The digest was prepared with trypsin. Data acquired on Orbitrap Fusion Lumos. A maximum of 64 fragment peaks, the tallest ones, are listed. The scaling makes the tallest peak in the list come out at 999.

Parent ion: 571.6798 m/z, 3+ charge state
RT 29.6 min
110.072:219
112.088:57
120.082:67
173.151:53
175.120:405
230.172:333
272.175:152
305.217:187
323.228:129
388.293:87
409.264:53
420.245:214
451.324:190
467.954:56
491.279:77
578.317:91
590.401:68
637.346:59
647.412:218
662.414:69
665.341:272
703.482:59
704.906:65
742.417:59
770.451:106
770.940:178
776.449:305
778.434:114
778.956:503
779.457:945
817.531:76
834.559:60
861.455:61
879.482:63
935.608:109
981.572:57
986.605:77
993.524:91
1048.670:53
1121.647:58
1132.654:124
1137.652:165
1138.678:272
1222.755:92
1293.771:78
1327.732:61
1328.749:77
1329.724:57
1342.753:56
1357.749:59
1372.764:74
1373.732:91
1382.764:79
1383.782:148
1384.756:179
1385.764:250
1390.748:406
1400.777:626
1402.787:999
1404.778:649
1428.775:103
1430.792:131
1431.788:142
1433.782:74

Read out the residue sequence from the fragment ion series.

With a charge of 3+, the precursor at m/z 571.6798 amounts to 1712.018 Da as a neutral molecule.

Here is the y series, read from the C-terminus and starting from water plus a proton (19.018):
y1 175.120: +156.102 = R
y 834.559: +659.439 = an unresolved gap
y 935.608: +101.049 = T
y 1222.755: +287.147 = tentatively M + R, order unknown
From the final y ion to the full peptide (MH+): 490.27 = tentatively W, or A + D, or E + G, after taking off the terminal +304.21, order unknown

b ions, from the N-terminus, starting at a proton (1.007):
b1 420.245: +419.238 = D with the terminal +304.21
b2 491.279: +71.034 = A
b3 578.317: +87.038 = S
b4 665.341: +87.024 = S
b5 778.434: +113.093 = L/I
b6 879.482: +101.048 = T
b7 993.524: +114.042 = N
Beyond the last b ion, up to the whole peptide (MH+, less water): 701.49 = an unresolved gap

Given the precursor mass, the b ion at 993.524 and the y ion at 175.120 break bonds that are 545.39 apart: tentatively K(+304.21) + L/I, order unknown

These singly charged ions give only part of the sequence: (tmtpro)-DASSLTN(545.39 Da)R. Leu and Ile weigh the same, so both are written L.

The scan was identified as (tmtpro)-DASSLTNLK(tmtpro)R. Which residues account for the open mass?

545.39: LK(tmtpro), 545.386 by calculation
The whole peptide comes to 1712.008 Da, against 1712.018 measured.

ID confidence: 0.99
Ion assignments: 112.088 is Imm-R-17, 175.120 is y1, 305.217 is whole tag, 409.264 is y4-17(2+), 420.245 is b1, 491.279 is b2, 578.317 is b3, 590.401 is y2-17, 647.412 is y9(2+), 665.341 is b4, 703.482 is y3-17, 778.434 is b5, 817.531 is y4-17, 834.559 is y4, 861.455 is b6-18, 879.482 is b6, 935.608 is y5, 993.524 is b7, 1048.670 is y6, 1222.755 is y8, 1293.771 is y9